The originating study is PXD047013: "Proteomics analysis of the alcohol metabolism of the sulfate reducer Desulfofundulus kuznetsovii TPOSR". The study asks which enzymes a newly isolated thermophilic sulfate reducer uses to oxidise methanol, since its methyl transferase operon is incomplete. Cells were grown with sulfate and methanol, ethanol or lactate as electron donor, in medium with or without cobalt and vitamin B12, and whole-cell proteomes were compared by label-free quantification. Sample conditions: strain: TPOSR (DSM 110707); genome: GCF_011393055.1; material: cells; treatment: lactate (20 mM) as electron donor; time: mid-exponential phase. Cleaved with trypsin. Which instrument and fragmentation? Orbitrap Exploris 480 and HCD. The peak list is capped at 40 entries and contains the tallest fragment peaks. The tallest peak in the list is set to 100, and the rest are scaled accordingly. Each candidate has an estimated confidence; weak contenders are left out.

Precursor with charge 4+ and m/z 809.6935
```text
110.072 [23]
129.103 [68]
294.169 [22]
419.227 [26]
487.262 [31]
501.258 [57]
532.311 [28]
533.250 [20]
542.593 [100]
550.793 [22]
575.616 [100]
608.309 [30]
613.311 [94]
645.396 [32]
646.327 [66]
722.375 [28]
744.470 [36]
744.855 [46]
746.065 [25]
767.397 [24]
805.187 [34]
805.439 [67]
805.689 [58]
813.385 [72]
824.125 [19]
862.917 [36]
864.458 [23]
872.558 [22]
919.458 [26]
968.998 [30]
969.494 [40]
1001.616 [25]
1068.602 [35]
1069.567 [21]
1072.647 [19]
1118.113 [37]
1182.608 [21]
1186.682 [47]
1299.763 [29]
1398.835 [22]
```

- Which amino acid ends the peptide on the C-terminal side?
  Residue: lysine (K).

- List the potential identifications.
  1. HRPQFTPHVDTGDHVIVINAEKVILTGNK	0.99

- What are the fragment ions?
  {"110.072": "immonium H", "129.103": "y1-H2O", "294.169": "b2", "419.227": "y4", "501.258": "b8^2", "532.311": "y5", "542.593": "b14^3", "550.793": "b9^2", "575.616": "b15^3", "608.309": "b10^2", "613.311": "b16^3", "645.396": "y6", "646.327": "b17^3", "744.470": "y7", "744.855": "b13^2", "767.397": "b6", "805.187": "precursor-H2O^4", "805.439": "precursor-NH3^4", "805.689": "precursor-NH3^4 isotope", "813.385": "b14^2", "862.917": "b15^2", "864.458": "b7", "872.558": "y8", "919.458": "b16^2", "968.998": "b17^2", "969.494": "b17^2 isotope", "1001.616": "y9", "1068.602": "y20^2", "1072.647": "y10", "1118.113": "y21^2", "1182.608": "b21^2", "1186.682": "y11", "1299.763": "y12", "1398.835": "y13"}

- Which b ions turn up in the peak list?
  b2, b6, b7, b8, b9, b10, b13, b14, b15, b16, b17 and b21.